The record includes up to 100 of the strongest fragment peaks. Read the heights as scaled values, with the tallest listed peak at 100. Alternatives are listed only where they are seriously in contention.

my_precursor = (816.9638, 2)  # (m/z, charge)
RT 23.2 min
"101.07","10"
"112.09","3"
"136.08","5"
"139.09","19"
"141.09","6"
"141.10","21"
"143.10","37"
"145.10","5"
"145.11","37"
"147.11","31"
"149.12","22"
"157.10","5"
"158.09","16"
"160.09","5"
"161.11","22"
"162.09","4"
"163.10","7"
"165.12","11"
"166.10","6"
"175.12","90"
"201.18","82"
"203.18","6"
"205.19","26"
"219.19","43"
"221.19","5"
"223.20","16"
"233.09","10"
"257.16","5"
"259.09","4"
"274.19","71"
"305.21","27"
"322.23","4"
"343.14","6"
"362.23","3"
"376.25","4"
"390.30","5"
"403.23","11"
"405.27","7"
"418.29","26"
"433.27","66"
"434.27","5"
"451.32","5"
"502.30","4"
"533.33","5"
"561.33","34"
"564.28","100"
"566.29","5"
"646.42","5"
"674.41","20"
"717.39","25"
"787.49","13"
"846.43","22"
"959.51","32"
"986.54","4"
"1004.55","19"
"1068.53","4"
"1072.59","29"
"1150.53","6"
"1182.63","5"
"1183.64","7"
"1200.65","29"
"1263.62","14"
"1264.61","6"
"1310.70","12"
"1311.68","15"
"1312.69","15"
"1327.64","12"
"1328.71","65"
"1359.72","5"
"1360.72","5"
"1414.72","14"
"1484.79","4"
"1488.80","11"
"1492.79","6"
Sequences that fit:
1. (itraq8)-QQILESQVEVR (confidence 99%)
Molecular formula: C63[13C]7H121N20[15N]O23
Calculated mass: 1631.9149 Da
Mass error: -1.2 ppm
Protein: Spectrin beta chain (A0A3Q1EEU2)
Protein positions: 1342-1352
Order not fixed by the main ion series: S6-Q7
Ions assigned:
175.12 y1
274.19 y2
403.23 y3
502.30 y4
717.39 y6
846.43 y7
959.51 y8
1072.59 y9
1200.65 y10
433.27 b1
561.33 b2
674.41 b3
787.49 b4
1359.72 b9
158.09 y1-NH3
257.16 y2-NH3
1182.63 y10-H2O
1183.64 y10-NH3
986.54 b6-NH3
405.27 a1
533.33 a2
646.42 a3
101.07 Imm-Q
112.09 Imm-R-NH3
305.21 intact tag
1360.72 b9 isotope

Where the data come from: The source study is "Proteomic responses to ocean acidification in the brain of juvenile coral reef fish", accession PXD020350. The sample was sourced from Acanthochromis polyacanthus. Recorded for this sample: material: whole brain; time: juvenile, 5 weeks old; extract: protein, tryptic peptides, SCX fractionated; mixed channels: control and elevated CO2 (short-term, long-term, inter-generational) for sensitive and tolerant parental phenotypes. Proteolytic enzyme: trypsin. Analysis was carried out on Q Exactive HF.